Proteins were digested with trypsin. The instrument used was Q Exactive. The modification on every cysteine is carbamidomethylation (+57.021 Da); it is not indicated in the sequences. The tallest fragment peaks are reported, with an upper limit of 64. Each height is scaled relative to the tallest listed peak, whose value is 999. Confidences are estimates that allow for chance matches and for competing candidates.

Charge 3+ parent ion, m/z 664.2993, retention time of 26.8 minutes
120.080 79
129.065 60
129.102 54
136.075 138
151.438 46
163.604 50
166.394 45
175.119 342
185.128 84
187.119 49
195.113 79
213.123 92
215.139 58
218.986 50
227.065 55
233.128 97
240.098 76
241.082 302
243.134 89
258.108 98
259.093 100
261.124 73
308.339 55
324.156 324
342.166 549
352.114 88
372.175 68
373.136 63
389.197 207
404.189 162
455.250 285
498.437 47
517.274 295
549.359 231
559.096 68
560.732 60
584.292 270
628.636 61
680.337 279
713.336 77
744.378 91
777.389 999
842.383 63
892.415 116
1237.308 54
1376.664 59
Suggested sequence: (+26)-VSEIEEEQEDPYLNDR (fairly high)
PTMs: an acetaldehyde adduct on the N-terminus
Theoretical neutral mass: 1989.8803 Da
Mass error: -2.1 ppm
Peak identities: immonium Y 136.08 | y1 175.12 | a2 185.13 | b2-18 195.11 | b2 213.12 | int(EI-28) 215.14 | int(PY-28) 233.13 | int(EQ-18) 240.10 | int(EE-18) 241.08 | int(EI) 243.13 | int(EQ) 258.11 | int(EE) 259.09 | int(PY) 261.12 | b3-18 324.16 | b3 342.17 | int(EIE) 372.18 | int(QED) 373.14 | y6^2 389.20 | y3 404.19 | b4 455.25 | y4 517.27 | b5 584.29 | y5 680.34 | b6 713.34 | y6 777.39 | b7 842.38 | y7 892.42